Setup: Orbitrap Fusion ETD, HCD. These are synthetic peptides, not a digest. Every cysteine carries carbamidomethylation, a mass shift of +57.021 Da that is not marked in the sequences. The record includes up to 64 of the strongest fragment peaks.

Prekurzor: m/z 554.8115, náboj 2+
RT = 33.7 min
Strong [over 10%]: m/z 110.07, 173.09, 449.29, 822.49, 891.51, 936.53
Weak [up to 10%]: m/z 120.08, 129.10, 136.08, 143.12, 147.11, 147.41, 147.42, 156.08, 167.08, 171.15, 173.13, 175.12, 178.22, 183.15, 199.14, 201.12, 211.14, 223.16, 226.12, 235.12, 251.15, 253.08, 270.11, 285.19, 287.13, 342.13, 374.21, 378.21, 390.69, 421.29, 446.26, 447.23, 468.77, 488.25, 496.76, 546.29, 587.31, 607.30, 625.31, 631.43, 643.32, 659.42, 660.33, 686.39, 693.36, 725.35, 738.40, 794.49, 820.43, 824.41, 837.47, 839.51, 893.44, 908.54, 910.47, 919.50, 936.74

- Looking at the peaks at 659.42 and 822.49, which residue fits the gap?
  The spacing of 163.07 matches tyrosine (Y), whose residue mass is 163.06.

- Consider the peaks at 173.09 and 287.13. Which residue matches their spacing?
  A residue mass of 114.04, that of asparagine (N), matches the observed gap of 114.04.

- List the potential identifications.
  VVLHPLYNPG - 99%

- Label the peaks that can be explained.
  y2+ 173.09 | b8+ 936.53 | b4+ 449.29 | b7+ 822.49 | H immonium 110.07 | b6+ 659.42 | a8+ 908.54 | a4+ 421.29 | Y immonium 136.08 | internal PLYN 488.25 | a2+ 171.15 | b2+ 199.14 | a7+ 794.49 | y3+ 287.13 | prec-NH3++ 546.29 | internal PL 211.14 | b8-NH3+ 919.50 | internal PL-CO 183.15 | y3-NH3+ 270.11 | a6+ 631.43 | y8+ 910.47 | y8-NH3++ 447.23 | y7-NH3++ 390.69 | internal LH 251.15 | internal LH-CO 223.16 | internal HP 235.12 | b8++ 468.77 | internal PLY 374.21 | y6+ 660.33 | y9-NH3++ 496.76 | y8-NH3+ 893.44

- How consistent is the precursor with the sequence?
  Calculated m/z: 554.8111; error: +0.7 ppm.

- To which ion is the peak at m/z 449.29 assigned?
  For m/z 449.29, the assignment is b4+: the first 4 residues (VVLH), charge 1+.